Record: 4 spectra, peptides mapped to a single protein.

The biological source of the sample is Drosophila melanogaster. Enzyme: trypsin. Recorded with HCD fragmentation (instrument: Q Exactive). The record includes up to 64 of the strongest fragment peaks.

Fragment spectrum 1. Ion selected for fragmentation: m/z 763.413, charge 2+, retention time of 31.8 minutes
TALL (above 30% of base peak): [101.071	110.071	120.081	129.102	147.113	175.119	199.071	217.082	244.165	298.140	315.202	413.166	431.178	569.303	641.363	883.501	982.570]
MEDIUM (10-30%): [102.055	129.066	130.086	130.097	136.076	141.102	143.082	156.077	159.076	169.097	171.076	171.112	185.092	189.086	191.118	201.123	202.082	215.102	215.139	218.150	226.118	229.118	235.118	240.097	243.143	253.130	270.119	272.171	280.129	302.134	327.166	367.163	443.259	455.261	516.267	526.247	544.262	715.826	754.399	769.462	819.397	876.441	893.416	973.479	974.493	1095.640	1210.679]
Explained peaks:
147.113 y1+
218.150 y2+
315.202 y3+
443.259 y5+
641.363 y7+
769.462 y8+
883.501 y9+
982.570 y10+
1095.640 y11+
1210.679 y12+
217.082 b2+
431.178 b4+
544.262 b5+
129.102 y1-H2O+
130.086 y1-NH3+
201.123 y2-NH3+
199.071 b2-H2O+
298.140 b3-H2O+
413.166 b4-H2O+
526.247 b5-H2O+
102.055 a1+
189.086 a2+
516.267 a5+
101.071 int(GA-CO)
129.066 int(GA)
141.102 int(AP-CO)
159.076 int(TG)
169.097 int(AP)
215.102 int(VD)
226.118 int(GAP)
229.118 int(DI)
243.143 int(NK)
302.134 int(SVD)
327.166 int(PTGA)
Leading candidate: ESVDIVNKPTGAPAK (0.99)

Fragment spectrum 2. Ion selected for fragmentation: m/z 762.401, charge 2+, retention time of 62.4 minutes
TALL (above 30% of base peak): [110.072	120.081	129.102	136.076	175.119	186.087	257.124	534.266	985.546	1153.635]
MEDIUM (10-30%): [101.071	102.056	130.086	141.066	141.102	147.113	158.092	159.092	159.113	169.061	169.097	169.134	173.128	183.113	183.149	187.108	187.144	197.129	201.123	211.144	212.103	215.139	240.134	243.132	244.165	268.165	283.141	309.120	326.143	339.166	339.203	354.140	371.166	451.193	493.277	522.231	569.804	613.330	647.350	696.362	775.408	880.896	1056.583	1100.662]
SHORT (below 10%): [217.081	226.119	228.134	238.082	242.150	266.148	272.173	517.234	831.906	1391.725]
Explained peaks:
175.119 y1+
534.266 y4+
647.350 y5+
775.408 y6+
985.546 y8+
493.277 y8++
1056.583 y9+
1153.635 y10+
186.087 b2+
257.124 b3+
371.166 b4+
517.234 y4-NH3+
169.061 b2-NH3+
354.140 b4-NH3+
451.193 b5-NH3+
522.231 b6-NH3+
158.092 a2+
141.102 int(PA-CO)
169.097 int(PA)
183.149 int(PI-CO)
211.144 int(PI)
212.103 int(NP)
242.150 int(IQ)
266.148 int(PAP)
283.141 int(ANP)
339.203 int(PIQ)
101.071 Q immonium
120.081 F immonium
Leading candidate: ANANPAPIQLPFDR (0.99)

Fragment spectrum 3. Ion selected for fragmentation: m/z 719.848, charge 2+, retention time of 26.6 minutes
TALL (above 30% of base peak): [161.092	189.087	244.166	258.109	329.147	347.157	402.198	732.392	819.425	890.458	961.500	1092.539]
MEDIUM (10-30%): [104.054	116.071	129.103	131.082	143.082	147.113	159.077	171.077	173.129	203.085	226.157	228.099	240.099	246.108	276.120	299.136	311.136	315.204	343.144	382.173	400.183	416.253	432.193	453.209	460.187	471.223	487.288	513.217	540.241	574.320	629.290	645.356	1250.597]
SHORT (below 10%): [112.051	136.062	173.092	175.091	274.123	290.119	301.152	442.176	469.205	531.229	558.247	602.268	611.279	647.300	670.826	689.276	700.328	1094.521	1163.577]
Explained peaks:
147.113 y1+
244.166 y2+
315.204 y3+
416.253 y4+
487.288 y5+
574.320 y6+
645.356 y7+
732.392 y8+
819.425 y9+
890.458 y10+
961.500 y11+
1092.539 y12+
1163.577 y13+
1250.597 y14+
189.087 b2+
276.120 b3+
347.157 b4+
129.103 y1-H2O+
226.157 y2-H2O+
171.077 b2-H2O+
258.109 b3-H2O+
329.147 b4-H2O+
460.187 b5-H2O+
531.229 b6-H2O+
602.268 b7-H2O+
161.092 a2+
131.082 int(SA-CO)
143.082 int(AA)
159.077 int(SA)
173.092 int(AT)
175.091 int(AM-CO)
203.085 int(AM)
228.099 int(SSA-H2O)
246.108 int(SSA)
274.123 int(AMA)
290.119 int(SAM)
104.054 M immonium
Leading candidate: TSSAMAASSASATAPK (0.99)

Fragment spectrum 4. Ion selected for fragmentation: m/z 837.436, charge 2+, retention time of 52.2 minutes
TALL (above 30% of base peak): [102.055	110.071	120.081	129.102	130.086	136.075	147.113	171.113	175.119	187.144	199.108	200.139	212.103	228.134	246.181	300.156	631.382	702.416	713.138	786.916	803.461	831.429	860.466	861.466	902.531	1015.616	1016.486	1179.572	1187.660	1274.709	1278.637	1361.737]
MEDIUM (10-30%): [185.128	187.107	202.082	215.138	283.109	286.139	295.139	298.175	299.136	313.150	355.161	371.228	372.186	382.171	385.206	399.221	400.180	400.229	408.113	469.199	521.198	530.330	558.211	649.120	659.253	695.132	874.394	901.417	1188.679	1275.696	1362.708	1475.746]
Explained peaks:
147.113 y1+
246.181 y2+
530.330 y5+
631.382 y6+
702.416 y7+
803.461 y8+
902.531 y9+
1015.616 y10+
1187.660 y12+
1274.709 y13+
1361.737 y14+
786.916 y16++
199.108 b2+
313.150 b3+
400.180 b4+
129.102 y1-H2O+
130.086 y1-NH3+
295.139 b3-H2O+
382.171 b4-H2O+
469.199 b5-H2O+
171.113 a2+
372.186 a4+
286.139 int(GDL)
299.136 int(PNS)
385.206 int(GDLV)
558.211 int(PNSSGD)
Leading candidate: TPNSSGDLVTATGNLVK (0.99)

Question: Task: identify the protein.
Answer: Uncharacterized protein CG7065 (CG7065, Q7YZA2).

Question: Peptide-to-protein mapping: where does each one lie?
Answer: TPNSSGDLVTATGNLVK (99-115), ANANPAPIQLPFDR (705-718), ESVDIVNKPTGAPAK (806-820), TSSAMAASSASATAPK (924-939).

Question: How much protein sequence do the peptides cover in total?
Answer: 5% coverage, from 62 of 1231 residues.